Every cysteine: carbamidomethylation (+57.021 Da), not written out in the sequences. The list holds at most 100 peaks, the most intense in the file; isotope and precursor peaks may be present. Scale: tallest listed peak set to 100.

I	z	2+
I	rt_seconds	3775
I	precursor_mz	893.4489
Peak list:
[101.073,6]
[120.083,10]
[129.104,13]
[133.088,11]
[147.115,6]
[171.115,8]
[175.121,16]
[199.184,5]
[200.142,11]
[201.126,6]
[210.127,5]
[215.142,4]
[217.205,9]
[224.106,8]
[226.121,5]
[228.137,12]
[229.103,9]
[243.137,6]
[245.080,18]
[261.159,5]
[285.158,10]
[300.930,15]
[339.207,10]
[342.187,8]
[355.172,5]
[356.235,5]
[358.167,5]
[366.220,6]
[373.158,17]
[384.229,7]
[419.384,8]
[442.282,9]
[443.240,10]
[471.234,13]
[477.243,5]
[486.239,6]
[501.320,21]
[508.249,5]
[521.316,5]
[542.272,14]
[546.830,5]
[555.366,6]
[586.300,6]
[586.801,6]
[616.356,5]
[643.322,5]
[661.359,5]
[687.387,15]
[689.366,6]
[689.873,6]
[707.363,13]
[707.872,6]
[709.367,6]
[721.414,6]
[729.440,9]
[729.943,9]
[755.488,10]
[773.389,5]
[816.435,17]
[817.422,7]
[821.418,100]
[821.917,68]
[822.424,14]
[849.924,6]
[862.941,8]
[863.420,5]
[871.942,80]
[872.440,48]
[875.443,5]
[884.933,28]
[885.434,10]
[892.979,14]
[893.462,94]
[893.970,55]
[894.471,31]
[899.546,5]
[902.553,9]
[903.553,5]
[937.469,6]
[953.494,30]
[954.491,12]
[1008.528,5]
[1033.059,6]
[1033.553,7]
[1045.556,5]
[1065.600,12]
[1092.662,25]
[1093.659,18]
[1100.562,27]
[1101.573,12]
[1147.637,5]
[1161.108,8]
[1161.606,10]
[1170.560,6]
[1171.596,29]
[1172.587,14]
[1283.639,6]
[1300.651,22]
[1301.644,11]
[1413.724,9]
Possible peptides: {"[Carbamyl]-TPMLEAFHEADNVLR": 0.90}
Mods: carbamylation on the N-terminus
Theoretical neutral mass: 1784.8516 Da
Explained intensity: 42%
Measured neutral mass: 1784.883 Da
Fragment matches:
y1	175.121
y4	501.320
y5	616.356
y6	687.387
y7	816.435
y8	953.494
y8^2+	477.243
y9	1100.562
y10	1171.596
y10^2+	586.300
y11	1300.651
y12	1413.724
y12^2+	707.363
y14^2+	821.418
b3	373.158
b4	486.239
b10	1170.560
y9-NH3^2+	542.272
y11-NH3	1283.639
b2-H2O	224.106
parent-NH3^2+	884.933
LE-CO internal	215.142
PM internal	229.103
LE internal	243.137
PML internal	342.187
PMLE internal	471.234
F immonium	120.083
y10^2+ M+1	586.801
y14^2+ M+1	821.917
y14^2+ M+2	822.424
parent-NH3^2+ M+1	885.434
y8 M+1	954.491
y9 M+1	1101.573
y11 M+1	1301.644

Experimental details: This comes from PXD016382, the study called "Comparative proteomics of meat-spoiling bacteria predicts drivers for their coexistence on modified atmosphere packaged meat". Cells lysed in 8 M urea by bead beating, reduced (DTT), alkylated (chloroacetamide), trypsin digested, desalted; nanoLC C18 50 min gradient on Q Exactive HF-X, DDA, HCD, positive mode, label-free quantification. Sample details: material: bacterial cells; medium: meat simulation medium; time: exponential growth phase. Proteolysis was carried out with trypsin. Instrument and fragmentation method: Q Exactive HF-X, HCD.